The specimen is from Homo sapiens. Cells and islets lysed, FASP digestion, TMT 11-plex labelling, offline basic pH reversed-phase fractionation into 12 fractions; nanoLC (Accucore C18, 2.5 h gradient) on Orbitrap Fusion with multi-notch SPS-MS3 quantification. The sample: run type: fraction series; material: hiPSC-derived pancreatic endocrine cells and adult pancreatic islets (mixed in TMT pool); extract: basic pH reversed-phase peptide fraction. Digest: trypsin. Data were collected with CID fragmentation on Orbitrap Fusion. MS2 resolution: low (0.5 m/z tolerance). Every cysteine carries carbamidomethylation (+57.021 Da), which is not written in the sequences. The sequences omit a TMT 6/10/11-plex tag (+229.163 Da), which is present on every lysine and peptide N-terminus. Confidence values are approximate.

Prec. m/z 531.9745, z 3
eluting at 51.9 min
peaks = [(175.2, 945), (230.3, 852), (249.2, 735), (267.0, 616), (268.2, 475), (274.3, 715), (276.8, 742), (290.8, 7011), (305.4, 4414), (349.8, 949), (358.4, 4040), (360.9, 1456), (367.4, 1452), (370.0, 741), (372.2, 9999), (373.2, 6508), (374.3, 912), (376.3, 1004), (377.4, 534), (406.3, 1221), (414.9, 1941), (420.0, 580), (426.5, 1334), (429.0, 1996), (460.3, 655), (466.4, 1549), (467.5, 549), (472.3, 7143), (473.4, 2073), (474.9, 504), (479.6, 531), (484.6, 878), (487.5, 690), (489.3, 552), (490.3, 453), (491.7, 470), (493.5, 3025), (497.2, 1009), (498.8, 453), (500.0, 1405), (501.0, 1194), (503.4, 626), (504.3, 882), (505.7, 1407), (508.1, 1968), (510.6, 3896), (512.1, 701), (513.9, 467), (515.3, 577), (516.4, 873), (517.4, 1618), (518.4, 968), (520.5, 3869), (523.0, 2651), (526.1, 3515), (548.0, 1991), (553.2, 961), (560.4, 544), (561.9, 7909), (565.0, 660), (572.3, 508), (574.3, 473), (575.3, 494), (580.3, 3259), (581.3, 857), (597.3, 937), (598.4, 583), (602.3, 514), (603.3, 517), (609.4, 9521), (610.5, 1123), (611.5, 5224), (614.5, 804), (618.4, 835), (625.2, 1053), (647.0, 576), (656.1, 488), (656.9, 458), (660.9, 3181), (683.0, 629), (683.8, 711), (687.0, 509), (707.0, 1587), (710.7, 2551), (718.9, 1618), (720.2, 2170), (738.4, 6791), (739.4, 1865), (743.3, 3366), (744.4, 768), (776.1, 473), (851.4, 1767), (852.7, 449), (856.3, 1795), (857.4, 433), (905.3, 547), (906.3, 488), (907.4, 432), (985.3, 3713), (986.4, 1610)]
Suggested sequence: HVNYLEHVVVR
Reliability: firm, 99%
Calculated mass: 1592.8990 Da; Precursor mass error: +1.7 ppm; Bond coverage: 10 of 10; Protein: Proprotein convertase subtilisin/kexin type 5 (PCSK5, Q92824); Position in protein: 501-511
Fragment annotation:
m/z 372.2: b(4)++
m/z 609.4: y(5)
m/z 561.9: b(7)++
m/z 472.3: y(4)
m/z 290.8: b(3)++
m/z 738.4: y(6)
m/z 373.2: y(3)
m/z 611.5: b(8)++
m/z 305.4: y(5)++
m/z 526.1: parent-H2O+++
m/z 743.3: b(4)
m/z 580.3: b(3)
m/z 660.9: b(9)++
m/z 493.5: b(6)++
m/z 473.4: y(4) iso1
m/z 429.0: b(5)++
m/z 508.1: y(8)++
m/z 739.4: y(6) iso1
m/z 851.4: y(7)
m/z 466.4: b(2)
m/z 426.5: y(7)++
m/z 610.5: y(5) iso1
m/z 175.2: y(1)
m/z 374.3: y(3) iso1
m/z 581.3: b(3) iso1
m/z 614.5: y(10)++
m/z 744.4: b(4) iso1
m/z 274.3: y(2)
m/z 565.0: y(9)++
m/z 467.5: b(2) iso1